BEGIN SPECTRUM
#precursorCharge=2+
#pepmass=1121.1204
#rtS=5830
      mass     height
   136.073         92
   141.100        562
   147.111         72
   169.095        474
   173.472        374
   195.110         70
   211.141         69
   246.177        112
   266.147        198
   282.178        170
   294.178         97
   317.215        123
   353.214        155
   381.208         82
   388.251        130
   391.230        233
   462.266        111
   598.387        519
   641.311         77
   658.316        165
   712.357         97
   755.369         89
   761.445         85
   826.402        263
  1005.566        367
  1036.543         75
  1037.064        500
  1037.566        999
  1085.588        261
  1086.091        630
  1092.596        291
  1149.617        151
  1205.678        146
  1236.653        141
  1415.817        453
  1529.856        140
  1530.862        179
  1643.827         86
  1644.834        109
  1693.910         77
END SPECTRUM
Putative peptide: APPPVSYNPILSPFYPLAAVK
Probability: 99%
Mods: none | Calculated monoisotopic mass: 2240.2245 Da | Mass error: +0.8 ppm | Bond coverage: 15 of 20 | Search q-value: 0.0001 | Observed mass: 2240.226 Da | Order taken from the database: P4-V5, S6-Y7, P9-I10, P13-F14, P16-L17
Assigned peaks: 136.073 -> Y immonium, 141.100 -> a_2, 147.111 -> y_1, 169.095 -> b_2, 195.110 -> int(PP), 211.141 -> int(PI), 246.177 -> y_2, 266.147 -> b_3, 282.178 -> int(PLA), 294.178 -> int(PPV), 317.215 -> y_3, 353.214 -> int(PLAA), 381.208 -> int(PPVS), 388.251 -> y_4, 391.230 -> int(PPPV), 462.266 -> b_5, 598.387 -> y_6, 658.316 -> int(PPVSYN), 712.357 -> b_7, 761.445 -> y_7, 826.402 -> b_8, 1005.566 -> y_9, 1036.543 -> b_10, 1037.064 -> y_19^2, 1037.566 -> y_19^2+i, 1085.588 -> y_20^2, 1086.091 -> y_20^2+i, 1092.596 -> y_10, 1149.617 -> b_11, 1205.678 -> y_11, 1236.653 -> b_12, 1415.817 -> y_13, 1529.856 -> y_14, 1530.862 -> y_14+i, 1643.827 -> b_15, 1644.834 -> b_15+i

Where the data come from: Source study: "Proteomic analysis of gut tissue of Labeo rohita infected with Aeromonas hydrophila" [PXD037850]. The sample analysed here came from Labeo rohita. Recorded for this sample: material: intestine tissue; treatment: vehicle (PBS injection); time: 48 hours post infection. Digest: trypsin. The fragmentation method was HCD, and the measurements were made on Orbitrap Fusion.